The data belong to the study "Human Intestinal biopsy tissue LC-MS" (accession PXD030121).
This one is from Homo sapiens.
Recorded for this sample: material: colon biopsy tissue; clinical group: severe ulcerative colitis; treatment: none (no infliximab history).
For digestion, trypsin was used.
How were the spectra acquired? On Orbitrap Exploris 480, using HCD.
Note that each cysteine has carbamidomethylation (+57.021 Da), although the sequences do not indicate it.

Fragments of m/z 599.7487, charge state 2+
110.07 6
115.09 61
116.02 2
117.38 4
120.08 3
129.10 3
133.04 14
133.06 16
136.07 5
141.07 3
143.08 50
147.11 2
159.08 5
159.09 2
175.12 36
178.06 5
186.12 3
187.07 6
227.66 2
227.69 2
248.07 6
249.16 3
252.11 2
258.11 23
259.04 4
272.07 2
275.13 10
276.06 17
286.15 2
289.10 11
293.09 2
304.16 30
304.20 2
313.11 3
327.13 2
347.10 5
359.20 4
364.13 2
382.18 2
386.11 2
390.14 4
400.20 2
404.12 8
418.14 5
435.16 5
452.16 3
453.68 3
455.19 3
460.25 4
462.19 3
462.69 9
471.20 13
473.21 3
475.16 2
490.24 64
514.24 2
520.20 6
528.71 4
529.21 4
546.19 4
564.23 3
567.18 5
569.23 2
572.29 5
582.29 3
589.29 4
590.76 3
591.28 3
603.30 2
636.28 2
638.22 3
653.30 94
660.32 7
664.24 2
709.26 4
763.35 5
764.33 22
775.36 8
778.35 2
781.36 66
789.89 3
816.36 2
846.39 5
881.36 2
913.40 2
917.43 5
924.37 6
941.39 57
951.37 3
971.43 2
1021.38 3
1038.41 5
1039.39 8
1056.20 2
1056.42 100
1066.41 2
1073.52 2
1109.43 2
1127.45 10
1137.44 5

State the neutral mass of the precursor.
1197.483 Da, the result of (m/z minus 1.00728) times 2.

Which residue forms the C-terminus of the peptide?
The residue is arginine (R).

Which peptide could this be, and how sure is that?
AADCQYWER [99%]

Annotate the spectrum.
a(2) at 115.09; C(cam) immonium at 133.04; Y immonium at 136.07; b(2) at 143.08; int(AD-CO) at 159.08; W immonium at 159.09; y(1) at 175.12; int(AD) at 187.07; int(DC-CO) at 248.07; b(3) at 258.11; int(DC) at 276.06; y(2)-H2O at 286.15; int(CQ) at 289.10; y(2) at 304.16; int(ADC) at 347.10; y(5)-H2O²⁺ at 382.18; a(4) at 390.14; int(DCQ) at 404.12; b(4) at 418.14; int(CQY) at 452.16; y(6)-H2O²⁺ at 462.19; y(6)-NH3²⁺ at 462.69; y(6)²⁺ at 471.20; y(3)-NH3 at 473.21; int(ADCQ) at 475.16; y(3) at 490.24; y(7)-NH3²⁺ at 520.20; y(7)²⁺ at 528.71; b(5) at 546.19; y(8)²⁺ at 564.23; y(4)-NH3 at 636.28; y(4) at 653.30; b(6) at 709.26; y(5)-H2O at 763.35; y(5)-NH3 at 764.33; y(5) at 781.36; y(6)-NH3 at 924.37; y(6) at 941.39; y(7)-H2O at 1038.41; y(7)-NH3 at 1039.39; y(7) at 1056.42; y(8) at 1127.45

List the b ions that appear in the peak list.
b2, b3, b4, b5 and b6.

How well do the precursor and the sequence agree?
With a calculated m/z of 599.7509, the error comes to -3.7 ppm.

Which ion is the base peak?
The peak at m/z 1056.42 is y(7): the last 7 residues (DCQYWER), charge 1+.

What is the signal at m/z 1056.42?
The ion observed at m/z 1056.42 is y(7). It represents the last 7 residues (DCQYWER), charge 1+.